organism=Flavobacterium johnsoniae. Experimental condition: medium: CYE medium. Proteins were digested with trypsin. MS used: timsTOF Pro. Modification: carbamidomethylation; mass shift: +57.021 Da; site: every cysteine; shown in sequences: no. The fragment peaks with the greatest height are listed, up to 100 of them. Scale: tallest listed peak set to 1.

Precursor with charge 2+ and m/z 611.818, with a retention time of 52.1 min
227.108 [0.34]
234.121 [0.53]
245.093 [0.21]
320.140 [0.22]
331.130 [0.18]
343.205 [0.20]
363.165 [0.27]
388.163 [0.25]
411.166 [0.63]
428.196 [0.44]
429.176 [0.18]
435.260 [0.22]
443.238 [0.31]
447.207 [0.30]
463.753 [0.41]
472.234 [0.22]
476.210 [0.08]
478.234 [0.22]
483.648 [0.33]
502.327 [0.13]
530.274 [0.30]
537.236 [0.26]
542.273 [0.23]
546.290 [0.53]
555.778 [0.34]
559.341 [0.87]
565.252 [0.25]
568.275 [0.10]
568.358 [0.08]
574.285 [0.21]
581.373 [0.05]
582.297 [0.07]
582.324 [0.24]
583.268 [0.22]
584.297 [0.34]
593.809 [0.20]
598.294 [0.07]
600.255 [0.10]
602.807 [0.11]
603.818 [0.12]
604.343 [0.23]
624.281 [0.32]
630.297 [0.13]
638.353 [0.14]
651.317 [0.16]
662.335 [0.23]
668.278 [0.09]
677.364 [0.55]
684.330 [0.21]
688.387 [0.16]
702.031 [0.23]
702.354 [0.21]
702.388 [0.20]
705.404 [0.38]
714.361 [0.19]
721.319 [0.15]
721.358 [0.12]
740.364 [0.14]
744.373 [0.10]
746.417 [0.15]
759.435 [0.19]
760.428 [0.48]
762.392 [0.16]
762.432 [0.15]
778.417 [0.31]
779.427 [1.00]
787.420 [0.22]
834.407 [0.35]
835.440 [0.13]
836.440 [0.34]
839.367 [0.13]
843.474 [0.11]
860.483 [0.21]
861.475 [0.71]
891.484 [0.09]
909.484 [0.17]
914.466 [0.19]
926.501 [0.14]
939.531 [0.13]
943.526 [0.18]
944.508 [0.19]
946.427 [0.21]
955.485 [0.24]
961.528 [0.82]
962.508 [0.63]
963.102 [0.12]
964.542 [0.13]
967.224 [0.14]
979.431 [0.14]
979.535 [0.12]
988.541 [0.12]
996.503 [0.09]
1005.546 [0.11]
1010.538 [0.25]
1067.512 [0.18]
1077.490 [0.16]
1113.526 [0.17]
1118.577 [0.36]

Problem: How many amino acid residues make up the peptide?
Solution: 11 residues long.

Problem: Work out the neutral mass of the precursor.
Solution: From (m/z − 1.00728) × 2 we get 1221.621 Da.

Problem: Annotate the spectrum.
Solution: 234.121 (a2), 245.093 (b2-NH3), 363.165 (b3), 502.327 (y4), 546.290 (y10-NH3^2), 559.341 (y5), 602.807 (p-H2O^2), 688.387 (y6), 721.319 (b7), 759.435 (y7), 834.407 (b8), 860.483 (y8), 943.526 (y9-H2O), 944.508 (y9-NH3), 946.427 (b9-NH3), 961.528 (y9)

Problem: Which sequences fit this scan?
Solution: {"NFTTAEGIELK": "99%"}

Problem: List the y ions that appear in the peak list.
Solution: y4, y5, y6, y7, y8 and y9.

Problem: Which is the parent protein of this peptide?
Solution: methylmalonyl-CoA mutase (BKM63_01415, A0A1J7BZ50), residues 35 to 45 (not unique: other genes encoding it, 1).